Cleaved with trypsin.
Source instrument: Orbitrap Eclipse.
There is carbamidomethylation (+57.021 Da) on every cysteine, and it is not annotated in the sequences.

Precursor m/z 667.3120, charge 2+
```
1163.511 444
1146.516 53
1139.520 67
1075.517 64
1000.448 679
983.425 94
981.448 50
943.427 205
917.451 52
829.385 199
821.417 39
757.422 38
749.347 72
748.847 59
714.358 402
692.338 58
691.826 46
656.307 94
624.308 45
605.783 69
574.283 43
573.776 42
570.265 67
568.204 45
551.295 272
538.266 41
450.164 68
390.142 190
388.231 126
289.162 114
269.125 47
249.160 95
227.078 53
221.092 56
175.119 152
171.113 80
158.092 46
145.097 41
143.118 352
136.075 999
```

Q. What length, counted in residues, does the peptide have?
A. Residue count: 11.

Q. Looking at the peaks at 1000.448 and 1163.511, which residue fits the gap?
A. The step is 163.063; tyrosine (Y) has residue mass 163.063 and matches it.

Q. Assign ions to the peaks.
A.
  175.119 y1
  289.162 y2
  388.231 y3
  551.295 y4
  714.358 y5
  829.385 y6
  943.427 y7
  1000.448 y8
  1163.511 y9
  171.113 b2
  158.092 y1-17
  983.425 y8-17
  143.118 a2
  221.092 int. YG
  450.164 int. YGND
  136.075 imm Y

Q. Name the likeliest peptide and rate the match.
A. AVYGNDYYVNR
ID confidence: firm
Other possibilities: nothing close

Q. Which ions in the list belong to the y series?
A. y1, y2, y3, y4, y5, y6, y7, y8 and y9.

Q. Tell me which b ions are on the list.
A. b2.